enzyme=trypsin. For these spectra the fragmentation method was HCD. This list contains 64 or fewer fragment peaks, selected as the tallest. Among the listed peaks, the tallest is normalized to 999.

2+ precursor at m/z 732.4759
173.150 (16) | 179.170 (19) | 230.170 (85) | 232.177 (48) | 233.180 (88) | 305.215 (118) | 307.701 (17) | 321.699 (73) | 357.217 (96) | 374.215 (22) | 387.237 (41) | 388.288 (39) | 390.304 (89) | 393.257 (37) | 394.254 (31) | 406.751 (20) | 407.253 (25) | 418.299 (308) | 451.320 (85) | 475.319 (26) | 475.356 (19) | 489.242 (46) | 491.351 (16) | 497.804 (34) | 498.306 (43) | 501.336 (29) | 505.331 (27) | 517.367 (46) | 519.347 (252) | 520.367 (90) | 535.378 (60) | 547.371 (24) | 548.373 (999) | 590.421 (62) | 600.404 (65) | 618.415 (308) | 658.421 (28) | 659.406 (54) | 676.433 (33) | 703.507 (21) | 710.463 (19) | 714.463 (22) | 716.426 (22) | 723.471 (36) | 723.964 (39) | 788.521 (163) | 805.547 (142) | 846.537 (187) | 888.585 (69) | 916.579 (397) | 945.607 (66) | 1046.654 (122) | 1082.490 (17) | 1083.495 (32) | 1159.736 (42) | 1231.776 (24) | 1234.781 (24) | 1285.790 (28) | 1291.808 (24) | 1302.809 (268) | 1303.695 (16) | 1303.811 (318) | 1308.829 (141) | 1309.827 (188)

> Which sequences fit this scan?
{"[+304.2071]-LTVLGQPK[+304.2071]": "very high"}

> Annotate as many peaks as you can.
451.320 -> y1 | 548.373 -> y2 | 676.433 -> y3 | 846.537 -> y5 | 945.607 -> y6 | 1046.654 -> y7 | 418.299 -> b1 | 519.347 -> b2 | 618.415 -> b3 | 788.521 -> b5 | 916.579 -> b6 | 658.421 -> y3-18 | 659.406 -> y3-17 | 716.426 -> y4-17 | 501.336 -> b2-18 | 600.404 -> b3-18 | 390.304 -> a1 | 491.351 -> a2 | 590.421 -> a3 | 888.585 -> a6 | 723.471 -> p-18^2 | 723.964 -> p-17^2 | 305.215 -> intact tag